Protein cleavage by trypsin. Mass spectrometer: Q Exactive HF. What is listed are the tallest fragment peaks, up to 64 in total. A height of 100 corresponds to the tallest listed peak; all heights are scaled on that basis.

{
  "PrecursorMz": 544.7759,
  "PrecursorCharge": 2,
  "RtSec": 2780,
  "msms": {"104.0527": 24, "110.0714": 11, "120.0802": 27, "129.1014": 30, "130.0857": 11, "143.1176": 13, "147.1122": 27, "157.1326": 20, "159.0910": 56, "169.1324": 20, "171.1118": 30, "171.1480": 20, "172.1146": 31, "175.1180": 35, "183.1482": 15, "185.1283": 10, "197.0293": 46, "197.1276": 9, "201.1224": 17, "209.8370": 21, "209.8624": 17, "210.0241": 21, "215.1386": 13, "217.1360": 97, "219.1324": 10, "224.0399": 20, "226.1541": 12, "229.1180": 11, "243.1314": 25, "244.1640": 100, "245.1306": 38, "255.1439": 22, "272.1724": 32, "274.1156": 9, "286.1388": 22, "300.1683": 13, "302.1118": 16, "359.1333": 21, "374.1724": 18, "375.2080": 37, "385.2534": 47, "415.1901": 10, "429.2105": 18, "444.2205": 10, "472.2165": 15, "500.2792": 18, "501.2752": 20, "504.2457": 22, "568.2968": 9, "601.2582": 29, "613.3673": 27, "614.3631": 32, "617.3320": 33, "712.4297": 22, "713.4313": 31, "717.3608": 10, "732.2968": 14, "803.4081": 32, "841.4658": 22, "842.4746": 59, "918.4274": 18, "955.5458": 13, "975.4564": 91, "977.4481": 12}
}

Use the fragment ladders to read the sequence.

Precursor (2+) at m/z 544.7759: neutral mass 1087.537 Da.

y ions read from the C-terminal end; the starting point is water plus a proton (19.018):
y1 147.1122: +128.0944 = K
y2 244.1640: +97.0518 = P
y3 375.2080: +131.0440 = M
y4 504.2457: +129.0377 = E
y5 617.3320: +113.0863 = L/I
y6 803.4081: +186.0761 = W
y7 918.4274: +115.0193 = D
y8 975.4564: +57.0290 = G
Mass difference, last y ion to MH+: 113.09 = L/I

b-ion ladder, read starting at the N-terminus, from a single proton (1.007):
b2 171.1118: +170.1045 = a gap that fits A + V, or G + L/I (order open)
b3 286.1388: +115.0270 = D
b4 472.2165: +186.0777 = W

The spectrum matches IGDWLEMPK, whose calculated mass is 1087.537 Da. Telling L from I takes more than these masses.

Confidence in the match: 0.99
Peak labels: 147.1122 is y1+, 244.1640 is y2+, 375.2080 is y3+, 504.2457 is y4+, 617.3320 is y5+, 803.4081 is y6+, 918.4274 is y7+, 975.4564 is y8+, 171.1118 is b2+, 286.1388 is b3+, 472.2165 is b4+, 129.1014 is y1-H2O+, 130.0857 is y1-NH3+, 226.1541 is y2-H2O+, 143.1176 is a2+, 444.2205 is a4+, 359.1333 is int GDW, 429.2105 is int WLE, 104.0527 is M immonium, 159.0910 is W immonium
Looks chimeric with: MLEVLDIPR (2+, m/z 543.30): 175.1180 is y1+, 245.1306 is b2+, 272.1724 is y2+, 374.1724 is b3+, 385.2534 is y3+, 500.2792 is y4+, 613.3673 is y5+, 712.4297 is y6+